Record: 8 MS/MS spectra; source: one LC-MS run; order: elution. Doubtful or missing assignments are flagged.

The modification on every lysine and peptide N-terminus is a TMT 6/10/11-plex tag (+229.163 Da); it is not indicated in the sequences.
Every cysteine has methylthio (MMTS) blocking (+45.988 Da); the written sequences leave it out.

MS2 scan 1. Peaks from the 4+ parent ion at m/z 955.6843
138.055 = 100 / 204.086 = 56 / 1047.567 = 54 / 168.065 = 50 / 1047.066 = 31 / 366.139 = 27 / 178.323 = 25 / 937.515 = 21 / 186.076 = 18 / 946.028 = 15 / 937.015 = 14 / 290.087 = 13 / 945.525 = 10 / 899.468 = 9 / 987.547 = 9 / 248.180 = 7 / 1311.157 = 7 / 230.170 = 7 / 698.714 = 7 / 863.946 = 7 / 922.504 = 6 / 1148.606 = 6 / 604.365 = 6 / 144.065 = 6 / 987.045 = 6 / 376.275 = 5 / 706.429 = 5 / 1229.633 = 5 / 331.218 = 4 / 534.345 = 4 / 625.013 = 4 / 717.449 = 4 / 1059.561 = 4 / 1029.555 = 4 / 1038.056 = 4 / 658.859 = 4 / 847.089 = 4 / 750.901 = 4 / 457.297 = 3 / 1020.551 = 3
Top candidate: NLFLN(HexNAc4Hex5NeuGc1)HSETASAK
Confidence in the match: 0.90
Matched intensity: 75% | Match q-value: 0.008 | Protein match: Haptoglobin (Hp, Q61646) | Order not fixed by the main ion series: N1-L2, S7-E8, T9-A10, S11-A12
Peak identities:
- 138.06: ox HexNAc fragment
- 144.07: ox HexNAc fragment
- 168.07: ox HexNAc-2H2O
- 186.08: ox HexNAc-H2O
- 204.09: ox HexNAc
- 230.17: tag ion
- 290.09: ox NeuGc-H2O
- 366.14: ox HexHexNAc
- 376.28: y(1)
- 457.30: b(2)
- 534.35: y(3)
- 604.37: b(3)
- 706.43: y(5)
- 717.45: b(4)
- 922.50: y(7)
- 945.53: Y0 2+
- 946.03: Y0 2+ 13C
- 1047.07: Y1 2+
- 1047.57: Y1 2+ 13C
- 1059.56: y(8)
- 1148.61: Y2 2+
- 1229.63: Y3 2+

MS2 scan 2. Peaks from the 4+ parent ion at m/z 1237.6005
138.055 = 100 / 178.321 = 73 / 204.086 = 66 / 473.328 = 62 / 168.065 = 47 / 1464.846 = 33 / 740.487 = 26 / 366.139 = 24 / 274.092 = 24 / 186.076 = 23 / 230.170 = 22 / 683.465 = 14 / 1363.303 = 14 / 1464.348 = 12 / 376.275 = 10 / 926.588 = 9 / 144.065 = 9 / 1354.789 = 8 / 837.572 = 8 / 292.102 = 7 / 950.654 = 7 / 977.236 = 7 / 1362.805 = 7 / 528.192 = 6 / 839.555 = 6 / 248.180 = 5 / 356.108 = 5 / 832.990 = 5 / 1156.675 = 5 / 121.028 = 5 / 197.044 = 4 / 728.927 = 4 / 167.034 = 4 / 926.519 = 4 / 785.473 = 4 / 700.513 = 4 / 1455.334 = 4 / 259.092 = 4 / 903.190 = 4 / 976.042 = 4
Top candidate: KLHINYNNLTESVGPLPK, glycosylated (about 2223 Da of glycan, composition uncertain)
Confidence in the match: 0.90
Peak identities:
- 138.06: ox HexNAc fragment
- 144.07: ox HexNAc fragment
- 168.07: ox HexNAc-2H2O
- 186.08: ox HexNAc-H2O
- 204.09: ox HexNAc
- 230.17: tag ion
- 366.14: ox HexHexNAc
- 376.28: y(1)
- 473.33: y(2)
- 528.19: ox Hex2HexNAc
- 683.47: y(4)
- 700.51: b(2)
- 740.49: y(5)
- 837.57: b(3)
- 839.56: y(6)
- 926.59: y(7)
- 950.65: b(4)
- 1156.68: y(9)
- 1362.81: Y0 2+
- 1363.30: Y0 2+ 13C
- 1464.35: Y1 2+
- 1464.85: Y1 2+ 13C

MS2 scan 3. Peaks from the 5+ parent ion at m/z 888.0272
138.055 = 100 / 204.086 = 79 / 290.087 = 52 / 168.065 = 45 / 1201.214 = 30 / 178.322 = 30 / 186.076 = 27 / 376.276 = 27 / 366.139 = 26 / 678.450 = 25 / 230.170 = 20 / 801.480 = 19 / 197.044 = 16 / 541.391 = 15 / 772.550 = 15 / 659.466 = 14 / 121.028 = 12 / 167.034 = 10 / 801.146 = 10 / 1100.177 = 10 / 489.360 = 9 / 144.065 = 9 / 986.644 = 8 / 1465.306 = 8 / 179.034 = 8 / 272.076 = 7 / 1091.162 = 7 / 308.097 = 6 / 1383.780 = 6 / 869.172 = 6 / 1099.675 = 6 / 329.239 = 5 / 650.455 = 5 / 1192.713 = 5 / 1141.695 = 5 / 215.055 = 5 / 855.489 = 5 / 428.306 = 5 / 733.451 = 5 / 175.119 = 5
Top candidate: VVLHPN(HexNAc4Hex5NeuGc2)HSVVDIGLIK with an M+1 precursor
Confidence in the match: 0.90
Matched intensity: 82% | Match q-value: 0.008 | Protein match: Haptoglobin (Hp, Q61646) | Order not fixed by the main ion series: P5-V9, V10-D11, G13-L14
Peak identities:
- 138.06: ox HexNAc fragment
- 144.07: ox HexNAc fragment
- 168.07: ox HexNAc-2H2O
- 186.08: ox HexNAc-H2O
- 204.09: ox HexNAc
- 230.17: tag ion
- 290.09: ox NeuGc-H2O
- 308.10: ox NeuGc
- 329.24: b(1)
- 366.14: ox HexHexNAc
- 376.28: y(1)
- 428.31: b(2)
- 489.36: y(2)
- 541.39: b(3)
- 650.46: a(4)
- 659.47: y(4)
- 678.45: b(4)
- 733.45: Y0 3+
- 772.55: y(5)
- 801.15: Y1 3+
- 801.48: Y1 3+ 13C
- 986.64: y(7)
- 1099.68: Y0 2+
- 1100.18: Y0 2+ 13C
- 1201.21: Y1 2+
- 1383.78: Y3 2+

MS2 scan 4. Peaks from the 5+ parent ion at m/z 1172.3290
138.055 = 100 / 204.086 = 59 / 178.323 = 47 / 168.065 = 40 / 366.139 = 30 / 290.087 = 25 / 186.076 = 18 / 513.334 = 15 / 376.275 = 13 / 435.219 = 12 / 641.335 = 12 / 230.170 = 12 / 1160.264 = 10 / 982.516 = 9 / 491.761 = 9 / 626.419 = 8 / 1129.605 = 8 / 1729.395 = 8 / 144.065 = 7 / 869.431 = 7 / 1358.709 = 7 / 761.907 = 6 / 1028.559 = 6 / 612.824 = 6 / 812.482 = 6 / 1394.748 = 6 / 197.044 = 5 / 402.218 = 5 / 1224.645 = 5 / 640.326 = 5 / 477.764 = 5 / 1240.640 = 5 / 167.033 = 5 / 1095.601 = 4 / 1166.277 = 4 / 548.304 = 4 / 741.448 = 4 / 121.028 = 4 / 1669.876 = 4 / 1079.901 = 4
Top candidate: no peptide assigned

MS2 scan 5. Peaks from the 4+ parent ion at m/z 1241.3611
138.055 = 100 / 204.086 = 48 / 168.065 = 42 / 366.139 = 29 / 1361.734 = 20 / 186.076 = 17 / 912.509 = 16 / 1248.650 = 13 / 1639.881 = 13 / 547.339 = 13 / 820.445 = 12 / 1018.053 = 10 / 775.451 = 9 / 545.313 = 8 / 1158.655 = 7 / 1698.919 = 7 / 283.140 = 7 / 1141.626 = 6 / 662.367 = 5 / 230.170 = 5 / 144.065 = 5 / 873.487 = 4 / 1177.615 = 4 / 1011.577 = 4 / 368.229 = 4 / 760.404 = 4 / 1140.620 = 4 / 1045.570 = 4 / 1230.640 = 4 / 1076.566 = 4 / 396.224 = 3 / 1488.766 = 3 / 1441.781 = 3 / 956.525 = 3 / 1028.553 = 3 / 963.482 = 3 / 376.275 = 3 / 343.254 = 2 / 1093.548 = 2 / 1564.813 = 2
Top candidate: unidentified

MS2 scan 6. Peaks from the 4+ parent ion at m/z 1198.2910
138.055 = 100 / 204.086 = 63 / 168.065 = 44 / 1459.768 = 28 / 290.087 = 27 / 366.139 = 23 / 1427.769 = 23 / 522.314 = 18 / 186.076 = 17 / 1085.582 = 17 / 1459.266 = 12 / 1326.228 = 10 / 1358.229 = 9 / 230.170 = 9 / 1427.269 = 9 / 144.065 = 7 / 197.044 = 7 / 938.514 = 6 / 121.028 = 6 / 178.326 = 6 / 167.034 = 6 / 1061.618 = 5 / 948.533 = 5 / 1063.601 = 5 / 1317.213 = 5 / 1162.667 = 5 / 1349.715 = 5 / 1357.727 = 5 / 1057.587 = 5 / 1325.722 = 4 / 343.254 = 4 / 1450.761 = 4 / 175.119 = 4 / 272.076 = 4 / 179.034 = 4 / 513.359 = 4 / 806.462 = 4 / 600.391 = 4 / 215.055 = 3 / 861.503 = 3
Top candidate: LGLSFNSITVM(ox)EN(HexNAc4Hex4NeuGc2)GSLANVPHLR with an M+1 precursor
Confidence in the match: 0.90
Matched intensity: 77% | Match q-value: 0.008 | Protein match: Decorin (Dcn, P28654) | Order not fixed by the main ion series: G2-L3, F5-N6, V10-N13, G14-L16, A17-V19, P20-L22
Peak identities:
- 138.06: ox HexNAc fragment
- 144.07: ox HexNAc fragment
- 168.07: ox HexNAc-2H2O
- 175.12: y(1)
- 186.08: ox HexNAc-H2O
- 204.09: ox HexNAc
- 230.17: tag ion
- 290.09: ox NeuGc-H2O
- 343.25: b(1)
- 366.14: ox HexHexNAc
- 513.36: b(3)
- 522.31: y(4)
- 600.39: b(4)
- 806.46: y(7)
- 861.50: b(6)
- 948.53: b(7)
- 1061.62: b(8)
- 1063.60: y(10)
- 1162.67: b(9)
- 1357.73: Y0 2+
- 1358.23: Y0 2+ 13C
- 1459.27: Y1 2+
- 1459.77: Y1 2+ 13C

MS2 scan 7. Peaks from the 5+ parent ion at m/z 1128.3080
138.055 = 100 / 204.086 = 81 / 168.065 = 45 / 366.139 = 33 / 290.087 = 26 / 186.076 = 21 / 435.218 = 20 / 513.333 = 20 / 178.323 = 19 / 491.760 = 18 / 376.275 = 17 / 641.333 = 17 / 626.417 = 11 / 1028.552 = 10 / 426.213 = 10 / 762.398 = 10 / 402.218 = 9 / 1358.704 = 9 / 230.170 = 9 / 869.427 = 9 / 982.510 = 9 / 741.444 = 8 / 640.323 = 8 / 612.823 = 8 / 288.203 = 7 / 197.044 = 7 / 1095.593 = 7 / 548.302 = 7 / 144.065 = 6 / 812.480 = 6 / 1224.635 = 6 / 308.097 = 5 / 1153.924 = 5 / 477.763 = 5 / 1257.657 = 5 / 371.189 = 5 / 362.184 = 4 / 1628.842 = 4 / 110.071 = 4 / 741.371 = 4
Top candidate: not identified

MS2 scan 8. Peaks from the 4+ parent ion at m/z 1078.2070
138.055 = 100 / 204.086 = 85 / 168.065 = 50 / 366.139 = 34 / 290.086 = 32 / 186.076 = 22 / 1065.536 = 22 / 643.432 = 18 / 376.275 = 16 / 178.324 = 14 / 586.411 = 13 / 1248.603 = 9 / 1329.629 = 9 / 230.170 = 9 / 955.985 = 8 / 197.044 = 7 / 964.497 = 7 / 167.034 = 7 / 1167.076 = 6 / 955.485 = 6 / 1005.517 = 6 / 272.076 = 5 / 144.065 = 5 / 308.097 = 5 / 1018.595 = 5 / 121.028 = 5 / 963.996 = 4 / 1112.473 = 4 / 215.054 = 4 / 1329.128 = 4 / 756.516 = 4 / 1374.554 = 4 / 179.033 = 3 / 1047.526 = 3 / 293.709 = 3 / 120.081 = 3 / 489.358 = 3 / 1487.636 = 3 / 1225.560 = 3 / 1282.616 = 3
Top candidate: NSTLCDLCIGPLK with an N-glycan of about 2383 Da, composition not settled
Confidence in the match: 0.90
Peak identities:
- 138.06: ox HexNAc fragment
- 144.07: ox HexNAc fragment
- 168.07: ox HexNAc-2H2O
- 186.08: ox HexNAc-H2O
- 204.09: ox HexNAc
- 230.17: tag ion
- 290.09: ox NeuGc-H2O
- 293.71: y(3) 2+
- 308.10: ox NeuGc
- 366.14: ox HexHexNAc
- 376.28: y(1)
- 489.36: y(2)
- 586.41: y(3)
- 643.43: y(4)
- 756.52: y(5)
- 964.00: Y0 2+
- 964.50: Y0 2+ 13C
- 1018.60: y(7)
- 1065.54: Y1 2+
- 1167.08: Y2 2+
- 1282.62: y(9)
- 1329.13: Y4 2+
- 1329.63: Y4 2+ 13C

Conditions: organism=Mus musculus. Sample conditions: strain: C57BL/6J; material: quadriceps muscle; extract: TiO2 phosphopeptide enrichment (acetyl-lysine flow-through); sex: female; mixed groups: young, aged, aged + Corylin, pooled reference. Digestion: trypsin. Data were collected on Orbitrap Fusion Lumos.